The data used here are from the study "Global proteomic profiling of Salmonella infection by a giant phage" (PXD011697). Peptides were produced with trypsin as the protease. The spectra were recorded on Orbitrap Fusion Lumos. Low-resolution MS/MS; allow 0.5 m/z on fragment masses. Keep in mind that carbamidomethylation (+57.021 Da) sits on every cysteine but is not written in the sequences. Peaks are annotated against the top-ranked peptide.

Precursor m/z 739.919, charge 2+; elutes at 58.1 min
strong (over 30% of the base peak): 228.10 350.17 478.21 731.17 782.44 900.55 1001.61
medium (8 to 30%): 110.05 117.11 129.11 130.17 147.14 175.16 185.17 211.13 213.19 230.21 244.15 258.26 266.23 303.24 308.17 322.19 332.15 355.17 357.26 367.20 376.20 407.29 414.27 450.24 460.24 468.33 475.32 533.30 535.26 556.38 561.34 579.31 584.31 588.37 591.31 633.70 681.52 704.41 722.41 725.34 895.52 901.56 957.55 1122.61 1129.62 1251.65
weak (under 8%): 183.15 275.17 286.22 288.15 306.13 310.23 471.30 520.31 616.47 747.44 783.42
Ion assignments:
m/z 110.05: imm(H)
m/z 129.11: y1-H2O
m/z 147.14: y1
m/z 211.13: b2-NH3
m/z 228.10: b2
m/z 275.17: y2
m/z 357.26: b3
m/z 376.20: y3
m/z 471.30: b4
m/z 475.32: y4
m/z 556.38: a5
m/z 584.31: b5
m/z 588.37: y5
m/z 725.34: y6
m/z 731.17: p-H2O^2+
m/z 782.44: y7
m/z 783.42: y7 isotope
m/z 895.52: y8
m/z 1122.61: y10
m/z 1251.65: y11
Putative IDs:
1. VQENLIGHLVTQK: 0.99
Mods: none; Intensity explained: 33%; Measured neutral mass: 1477.823 Da; Residues the ladder does not order: V1-Q2